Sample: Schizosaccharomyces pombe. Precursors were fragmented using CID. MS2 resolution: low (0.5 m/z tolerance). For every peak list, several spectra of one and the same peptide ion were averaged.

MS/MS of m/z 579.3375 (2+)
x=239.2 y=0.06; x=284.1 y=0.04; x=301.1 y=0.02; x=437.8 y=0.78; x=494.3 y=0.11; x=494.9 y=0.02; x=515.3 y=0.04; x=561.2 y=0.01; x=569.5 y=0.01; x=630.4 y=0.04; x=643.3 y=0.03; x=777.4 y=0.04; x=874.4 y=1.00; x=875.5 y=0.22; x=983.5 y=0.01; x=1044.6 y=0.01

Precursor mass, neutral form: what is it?
The expression (m/z − 1.00728) × 2 evaluates to 1156.660 Da.

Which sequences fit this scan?
IGIPFDNILR, 99%

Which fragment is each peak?
y7 (874.4), y7++ (437.8), y7 13C (875.5), y8++ (494.3), b3 (284.1), y5 (630.4), y4 (515.3), y6 (777.4), b6 (643.3), b9 (983.5), y9 (1044.6)

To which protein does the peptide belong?
Saccharopine dehydrogenase [NAD(+), L-lysine-forming] (lys3, Q09694), residues 216 to 225.

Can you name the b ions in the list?
b3, b6 and b9.

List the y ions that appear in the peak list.
y4, y5, y6, y7, y8 and y9.